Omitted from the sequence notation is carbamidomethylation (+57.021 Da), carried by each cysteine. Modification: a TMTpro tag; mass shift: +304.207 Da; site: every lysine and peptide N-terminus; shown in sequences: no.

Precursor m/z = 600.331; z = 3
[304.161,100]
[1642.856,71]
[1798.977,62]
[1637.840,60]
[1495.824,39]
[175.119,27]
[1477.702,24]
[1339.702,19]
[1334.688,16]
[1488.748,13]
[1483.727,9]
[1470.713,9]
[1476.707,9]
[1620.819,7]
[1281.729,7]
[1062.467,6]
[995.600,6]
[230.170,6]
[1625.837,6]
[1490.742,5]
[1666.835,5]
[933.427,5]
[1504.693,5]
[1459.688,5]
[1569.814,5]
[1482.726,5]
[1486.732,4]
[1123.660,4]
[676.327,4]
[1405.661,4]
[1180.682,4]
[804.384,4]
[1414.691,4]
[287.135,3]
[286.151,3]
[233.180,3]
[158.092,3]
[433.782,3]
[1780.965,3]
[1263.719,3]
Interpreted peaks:
m/z 158.092: y1-17
m/z 175.119: y1
m/z 286.151: y2-18
m/z 287.135: y2-17
m/z 304.161: y2
m/z 433.782: b2(2+)
m/z 676.327: y6
m/z 804.384: y7
m/z 933.427: y8
m/z 995.600: b3
m/z 1062.467: y9
m/z 1123.660: b4
m/z 1180.682: b5
m/z 1263.719: b6-18
m/z 1281.729: b6
m/z 1495.824: b8
m/z 1798.977: p
Assignment: KEEQGTVDER (confidence 0.99)
PTMs: only the fixed ones | Matched intensity: 49% | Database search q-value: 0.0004

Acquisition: The sample is from Python bivittatus. Experimental condition: material: heart ventricle tissue; mixed: pooled feeding timepoints (TMT multiplex). The proteins underwent trypsin digestion. The measurements were made on Q Exactive HF-X. Processing: isotope clusters collapsed and converted to charge 1; other peaks left as measured.